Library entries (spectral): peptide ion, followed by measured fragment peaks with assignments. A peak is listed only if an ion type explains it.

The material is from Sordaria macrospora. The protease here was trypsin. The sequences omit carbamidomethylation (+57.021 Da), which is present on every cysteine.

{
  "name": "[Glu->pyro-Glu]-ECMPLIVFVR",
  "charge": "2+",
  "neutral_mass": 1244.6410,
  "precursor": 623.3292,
  "ions": [[86.096, 156, "Imm-L/I"], [104.053, 194, "Imm-M"], [120.081, 48, "Imm-F"], [175.119, 196, "y1"], [183.149, 286, "internal PL-CO"], [211.144, 287, "internal PL"], [244.075, 117, "a2"], [257.160, 23, "y2-NH3"], [272.069, 456, "b2"], [274.186, 30, "y2"], [324.229, 132, "internal PLI"], [342.184, 26, "internal MPL"], [375.115, 29, "a3"], [403.109, 329, "b3"], [421.255, 512, "y3"], [422.273, 46, "y7^2+"], [472.169, 48, "a4"], [500.160, 249, "b4"], [520.323, 832, "y4"], [585.252, 65, "a5"], [613.244, 74, "b5"], [633.408, 599, "y5"], [746.497, 257, "y6"], [843.542, 999, "y7"], [974.571, 67, "y8"]]
}
Chance of being right: 90%

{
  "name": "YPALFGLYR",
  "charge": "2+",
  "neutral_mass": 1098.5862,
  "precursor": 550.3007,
  "ions": [[86.097, 58, "Imm-L/I"], [120.081, 16, "Imm-F"], [136.076, 573, "Imm-Y"], [141.102, 249, "internal PA-CO"], [157.134, 13, "internal AL-CO"], [158.092, 13, "y1-NH3"], [169.097, 510, "internal PA"], [175.119, 101, "y1"], [185.129, 15, "internal AL"], [233.128, 300, "a2"], [261.124, 247, "b2"], [261.157, 16, "internal LF"], [282.181, 242, "internal PAL"], [318.182, 27, "internal LFG"], [321.154, 46, "y2-NH3"], [332.159, 228, "b3"], [338.180, 40, "y2"], [417.249, 58, "a4"], [429.250, 17, "internal PALF"], [445.242, 49, "b4"], [451.267, 33, "y3"], [468.768, 195, "y8^2+"], [491.262, 13, "y4-NH3"], [508.288, 423, "y4"], [638.324, 16, "y5-NH3"], [655.354, 999, "y5"], [768.441, 709, "y6"], [839.479, 963, "y7"], [936.528, 287, "y8"]]
}
Chance of being right: 99%

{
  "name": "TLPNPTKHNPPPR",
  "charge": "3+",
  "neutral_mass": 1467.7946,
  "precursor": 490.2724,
  "ions": [[110.070, 21, "Imm-H"], [171.113, 10, "internal PT-CO"], [184.108, 78, "internal PN-CO"], [187.144, 582, "a2"], [199.108, 18, "internal PT"], [212.103, 283, "internal PN"], [215.139, 80, "b2"], [233.643, 35, "y4^2+"], [252.109, 25, "internal HN"], [272.172, 18, "y2"], [327.203, 61, "internal PTK"], [369.223, 55, "y3"], [418.895, 116, "y11^3+"], [423.241, 26, "y7^2+"], [449.252, 21, "y4-NH3"], [464.262, 15, "internal PTKH"], [466.278, 418, "y4"], [473.764, 41, "y8^2+"], [513.286, 29, "y9-H2O^2+"], [513.779, 47, "y9-NH3^2+"], [538.301, 15, "internal PNPTK"], [563.290, 11, "y5-NH3"], [570.798, 36, "y10-NH3^2+"], [578.305, 95, "internal PTKHN"], [579.312, 200, "y10^2+"], [618.833, 13, "y11-H2O^2+"], [619.328, 30, "y11-NH3^2+"], [717.379, 287, "y6"], [845.474, 57, "y7"], [946.520, 44, "y8"], [1043.575, 999, "y9"], [1237.645, 65, "y11-NH3"], [1254.670, 375, "y11"]]
}
Chance of being right: 99%

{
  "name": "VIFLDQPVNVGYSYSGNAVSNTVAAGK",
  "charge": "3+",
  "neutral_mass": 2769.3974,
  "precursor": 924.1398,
  "ions": [[197.127, 46, "internal PV"], [201.124, 72, "internal TV"], [204.134, 328, "y2"], [213.159, 378, "b2"], [214.120, 50, "internal VN"], [223.108, 125, "internal YS-CO"], [229.118, 61, "internal LD"], [233.165, 128, "internal IF-CO"], [251.103, 58, "internal YS"], [261.159, 58, "internal IF"], [275.171, 299, "y3"], [311.171, 192, "internal PVN"], [330.140, 43, "internal SGNA"], [346.210, 422, "y4"], [357.177, 45, "internal LDQ"], [360.228, 386, "b3"], [376.185, 190, "internal FLD"], [410.241, 75, "internal PVNV"], [445.272, 81, "y5"], [504.244, 68, "internal FLDQ"], [546.322, 121, "y6"], [588.336, 85, "b5"], [660.364, 166, "y7"], [699.359, 111, "b6-NH3"], [716.402, 308, "b6"], [747.400, 999, "y8"], [814.390, 62, "y17-H2O^2+"], [846.468, 785, "y9"], [917.495, 258, "y10"], [970.489, 88, "y20-H2O^2+"], [1026.560, 52, "b9"], [1031.545, 111, "y11"], [1088.569, 375, "y12"], [1125.624, 384, "b10"], [1158.565, 87, "y13-NH3"], [1175.604, 706, "y13"], [1182.642, 177, "b11"], [1338.642, 123, "y14"], [1408.674, 61, "y15-NH3"], [1425.686, 182, "y15"]]
}
Chance of being right: 99%